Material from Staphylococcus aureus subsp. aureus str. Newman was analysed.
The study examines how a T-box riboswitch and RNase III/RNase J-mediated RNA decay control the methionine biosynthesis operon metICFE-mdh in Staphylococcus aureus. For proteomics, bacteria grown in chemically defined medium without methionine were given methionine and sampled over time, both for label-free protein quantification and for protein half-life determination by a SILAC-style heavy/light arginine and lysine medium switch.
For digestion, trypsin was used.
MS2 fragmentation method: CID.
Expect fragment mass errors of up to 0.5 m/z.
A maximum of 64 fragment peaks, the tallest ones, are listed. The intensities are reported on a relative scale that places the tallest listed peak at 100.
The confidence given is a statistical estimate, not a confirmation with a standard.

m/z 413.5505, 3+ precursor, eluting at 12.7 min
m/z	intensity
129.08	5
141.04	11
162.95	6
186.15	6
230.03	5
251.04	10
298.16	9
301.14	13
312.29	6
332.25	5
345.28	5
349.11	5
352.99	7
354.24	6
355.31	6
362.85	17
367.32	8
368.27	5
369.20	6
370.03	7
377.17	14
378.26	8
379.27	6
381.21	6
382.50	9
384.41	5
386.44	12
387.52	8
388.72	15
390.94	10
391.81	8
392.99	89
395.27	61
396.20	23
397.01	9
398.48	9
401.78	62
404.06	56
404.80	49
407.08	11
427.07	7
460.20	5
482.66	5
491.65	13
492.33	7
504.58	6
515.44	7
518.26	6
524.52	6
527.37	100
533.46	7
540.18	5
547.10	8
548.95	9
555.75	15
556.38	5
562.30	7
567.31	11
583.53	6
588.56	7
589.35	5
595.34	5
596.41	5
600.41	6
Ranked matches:
  K[Carbamidomethyl]AEETYKGQK - 45%
  [Carbamidomethyl]-KAEETYKGQK - 30%
The peaks do not settle the modification site.
Neutral mass: 1237.630 Da
Ions assigned (best match): y3+ 332.25 | y6++ 362.85 | y4+ 460.20 | y8++ 491.65 | y9++ 527.37